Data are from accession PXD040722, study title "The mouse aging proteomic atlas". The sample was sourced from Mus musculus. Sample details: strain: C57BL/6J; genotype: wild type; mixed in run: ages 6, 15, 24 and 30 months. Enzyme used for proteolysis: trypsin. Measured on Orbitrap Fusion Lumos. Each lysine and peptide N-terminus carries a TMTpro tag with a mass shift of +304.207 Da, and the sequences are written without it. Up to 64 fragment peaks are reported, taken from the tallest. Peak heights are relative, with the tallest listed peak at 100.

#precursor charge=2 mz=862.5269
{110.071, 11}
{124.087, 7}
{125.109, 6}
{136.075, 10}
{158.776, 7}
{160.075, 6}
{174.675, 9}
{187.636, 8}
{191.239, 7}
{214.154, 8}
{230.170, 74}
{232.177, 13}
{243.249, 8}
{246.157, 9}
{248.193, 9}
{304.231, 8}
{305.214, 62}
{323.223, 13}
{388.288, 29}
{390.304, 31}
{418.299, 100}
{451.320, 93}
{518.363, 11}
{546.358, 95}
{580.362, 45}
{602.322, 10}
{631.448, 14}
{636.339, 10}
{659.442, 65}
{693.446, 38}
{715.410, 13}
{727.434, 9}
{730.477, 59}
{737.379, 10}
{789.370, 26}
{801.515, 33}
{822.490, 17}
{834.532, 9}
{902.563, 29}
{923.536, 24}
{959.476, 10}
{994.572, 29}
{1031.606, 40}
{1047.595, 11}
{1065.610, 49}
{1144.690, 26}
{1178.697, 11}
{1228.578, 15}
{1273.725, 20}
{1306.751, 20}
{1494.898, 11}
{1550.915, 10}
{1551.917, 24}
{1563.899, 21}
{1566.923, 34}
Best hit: LQIAATELEK
Conf.: 99%
Also possible: none
Modifications: only the fixed ones
Elemental formula: C65[13C]14H136N14[15N]4O23
Theoretical neutral mass: 1723.0377 Da
Precursor mass error: +0.9 ppm
Intensity explained: 67%
Cleavages seen: 9 of 9
Protein: Troponin I, fast skeletal muscle (Tnni2, P13412)
Protein positions: 23-32
Specificity: one end was not made by the enzyme
Order not shown by the fragments: none
Fragment ions: 451.320 y1, 580.362 y2, 693.446 y3, 822.490 y4, 923.536 y5, 994.572 y6, 1065.610 y7, 1178.697 y8, 1306.751 y9, 418.299 b1, 546.358 b2, 659.442 b3, 730.477 b4, 801.515 b5, 902.563 b6, 1031.606 b7, 1144.690 b8, 1273.725 b9, 1047.595 y7-H2O, 390.304 a1, 518.363 a2, 631.448 a3, 305.214 whole tag